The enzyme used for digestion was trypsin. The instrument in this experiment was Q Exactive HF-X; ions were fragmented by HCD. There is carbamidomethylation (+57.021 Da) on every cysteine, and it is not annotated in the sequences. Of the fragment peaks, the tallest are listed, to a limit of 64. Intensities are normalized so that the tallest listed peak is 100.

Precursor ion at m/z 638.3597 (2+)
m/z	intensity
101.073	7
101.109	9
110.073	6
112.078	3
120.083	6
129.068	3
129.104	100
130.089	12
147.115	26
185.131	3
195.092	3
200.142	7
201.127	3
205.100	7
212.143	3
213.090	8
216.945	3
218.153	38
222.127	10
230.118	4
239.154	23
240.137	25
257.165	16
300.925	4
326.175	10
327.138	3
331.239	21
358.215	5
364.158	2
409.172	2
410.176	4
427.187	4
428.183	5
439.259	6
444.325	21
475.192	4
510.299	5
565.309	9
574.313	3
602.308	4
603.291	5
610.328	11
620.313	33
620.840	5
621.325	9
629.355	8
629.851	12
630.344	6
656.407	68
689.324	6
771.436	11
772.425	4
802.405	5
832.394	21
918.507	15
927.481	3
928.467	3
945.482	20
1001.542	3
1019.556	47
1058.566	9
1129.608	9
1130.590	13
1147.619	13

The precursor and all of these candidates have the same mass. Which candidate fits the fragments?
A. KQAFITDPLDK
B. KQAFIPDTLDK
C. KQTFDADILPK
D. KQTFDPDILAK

Choice D (KQTFDPDILAK). b and y ions matched in the spectrum: 7 for A, 7 for B, 12 for C and 18 for D.

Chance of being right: 0.99
Matched peaks: 129.104 y1-H2O, 656.407 y6, 1019.556 y9, 218.153 y2, 620.313 b5, 147.115 y1, 240.137 b2-NH3, 239.154 b2-H2O, 832.394 b7, 444.325 y4, 331.239 y3, 945.482 b8, 257.165 b2, 918.507 y8, 1130.590 y10-NH3, 1147.619 y10, 130.089 y1-NH3, 629.851 parent-NH3^2, 771.436 y7, 326.175 int PDI, 565.309 b10^2, 1129.608 b10, 101.109 a1, 1058.566 b9, 213.090 int DP, 629.355 parent-H2O^2, 200.142 y2-H2O, 101.073 Imm-Q, 439.259 int PDIL, 120.083 Imm-F, 358.215 b3, 603.291 b5-NH3, 510.299 int PDILA, 602.308 b5-H2O, 475.192 int FDPD, 230.118 int QT, 1001.542 y9-H2O, 574.313 y10^2, 185.131 int LA, 201.127 y2-NH3, 364.158 int TFD